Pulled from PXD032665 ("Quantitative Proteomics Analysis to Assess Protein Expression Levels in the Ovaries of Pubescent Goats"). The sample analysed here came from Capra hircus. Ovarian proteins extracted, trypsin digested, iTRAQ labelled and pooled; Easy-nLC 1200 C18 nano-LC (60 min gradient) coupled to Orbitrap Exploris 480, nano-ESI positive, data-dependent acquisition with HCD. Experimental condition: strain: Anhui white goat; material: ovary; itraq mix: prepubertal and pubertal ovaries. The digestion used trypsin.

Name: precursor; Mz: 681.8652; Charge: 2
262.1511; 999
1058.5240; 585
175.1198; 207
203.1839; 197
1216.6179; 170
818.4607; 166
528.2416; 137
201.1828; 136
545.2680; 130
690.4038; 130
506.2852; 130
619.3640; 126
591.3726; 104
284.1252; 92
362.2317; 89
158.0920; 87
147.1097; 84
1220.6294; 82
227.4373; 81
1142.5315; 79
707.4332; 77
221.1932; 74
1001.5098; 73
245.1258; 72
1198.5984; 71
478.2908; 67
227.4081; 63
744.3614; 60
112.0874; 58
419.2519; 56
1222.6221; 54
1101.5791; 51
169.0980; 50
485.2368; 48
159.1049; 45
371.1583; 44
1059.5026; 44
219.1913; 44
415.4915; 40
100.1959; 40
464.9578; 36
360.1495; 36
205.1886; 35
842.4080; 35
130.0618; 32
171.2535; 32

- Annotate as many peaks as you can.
  y1 +R 175.1198
y2 +S 262.1511
y5 +PAD 545.2680
y7 +AQ 744.3614
y10 +GSL 1001.5098
b1 +(itraq8)-G 362.2317
b2 +G 419.2519
b3 +S 506.2852
b4 +L 619.3640
b5 +A 690.4038
b6 +Q 818.4607
b9 +PAD 1101.5791
y1-17 158.0920
y2-17 245.1258
y3-17 360.1495
y5-17 528.2416
a3 478.2908
a4 591.3726
PA internal 169.0980
PAD internal 284.1252
imm(R-17) 112.0874

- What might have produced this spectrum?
  1. (itraq8)-GGSLAQPADSR | 99%